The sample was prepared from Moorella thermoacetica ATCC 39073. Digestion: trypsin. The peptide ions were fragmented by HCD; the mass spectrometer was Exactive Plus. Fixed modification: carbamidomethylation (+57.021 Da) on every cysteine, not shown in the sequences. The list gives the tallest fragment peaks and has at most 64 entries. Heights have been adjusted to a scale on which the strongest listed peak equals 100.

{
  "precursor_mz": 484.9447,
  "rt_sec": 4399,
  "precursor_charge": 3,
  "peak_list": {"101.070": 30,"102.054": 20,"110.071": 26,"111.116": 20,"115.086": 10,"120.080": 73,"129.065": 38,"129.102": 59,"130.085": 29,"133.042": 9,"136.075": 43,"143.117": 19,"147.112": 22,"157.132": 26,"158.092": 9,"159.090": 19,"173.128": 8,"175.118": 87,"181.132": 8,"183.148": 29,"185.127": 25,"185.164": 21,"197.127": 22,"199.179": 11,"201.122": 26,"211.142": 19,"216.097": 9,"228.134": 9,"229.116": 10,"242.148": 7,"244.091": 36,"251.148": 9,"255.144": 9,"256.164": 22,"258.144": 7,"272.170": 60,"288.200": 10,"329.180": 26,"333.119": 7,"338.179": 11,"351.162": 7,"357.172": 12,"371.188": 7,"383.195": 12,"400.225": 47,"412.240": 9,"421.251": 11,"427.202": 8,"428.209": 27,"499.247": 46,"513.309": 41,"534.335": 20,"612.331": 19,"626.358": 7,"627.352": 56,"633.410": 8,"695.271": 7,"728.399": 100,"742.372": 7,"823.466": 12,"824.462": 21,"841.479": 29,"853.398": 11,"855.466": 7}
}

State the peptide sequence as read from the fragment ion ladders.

With a charge of 3+, the precursor at m/z 484.9447 amounts to 1451.812 Da as a neutral molecule.

y ions read from the C-terminal end; the starting point is water plus a proton (19.018):
y1 175.118: +156.100 = R
y2 272.170: +97.052 = P
y3 400.225: +128.055 = Q
y4 513.309: +113.084 = L/I
y5 627.352: +114.043 = N
y6 728.399: +101.047 = T
y7 841.479: +113.080 = L/I
Last y ion to MH+: 611.34 = a gap of unknown composition

From a start of one proton (1.007), the b ions read from the N-terminal end:
b(n) 129.065: +128.058 = a gap consistent with Q, or A + G
b(n) 244.091: +115.026 = D
b(n) 357.172: +113.081 = L/I
b(n) 428.209: +71.037 = A
b(n) 499.247: +71.038 = A
b(n) 612.331: +113.084 = L/I

So far the sequence reads (128.058 Da)DLAALLTNLQPR, with masses in place of the unread parts. Read L as L or I.

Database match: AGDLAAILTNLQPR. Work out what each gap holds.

The gap of 128.058 is AG, calculated 128.059.
Peptide mass: 1451.810 Da (calculated).

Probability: 99%
Peaks accounted for:
| m/z | ion |
|---|---|
| 101.07 | a2+ |
| 129.07 | b2+ |
| 157.13 | internal-LA-CO |
| 158.09 | y1-NH3+ |
| 175.12 | y1+ |
| 185.13 | internal-LA |
| 201.12 | internal-DL-CO |
| 216.10 | a3+ |
| 228.13 | internal-NL |
| 229.12 | internal-DL |
| 242.15 | internal-LQ |
| 244.09 | b3+ |
| 255.14 | y2-NH3+ |
| 256.16 | internal-LAA |
| 272.17 | y2+ |
| 329.18 | a4+ |
| 357.17 | b4+ |
| 371.19 | internal-DLAA |
| 383.20 | y3-NH3+ |
| 400.23 | y3+ |
| 412.24 | y7-H2O++ |
| 421.25 | y7++ |
| 428.21 | b5+ |
| 499.25 | b6+ |
| 513.31 | y4+ |
| 612.33 | b7+ |
| 627.35 | y5+ |
| 728.40 | y6+ |
| 823.47 | y7-H2O+ |
| 824.46 | y7-NH3+ |
| 841.48 | y7+ |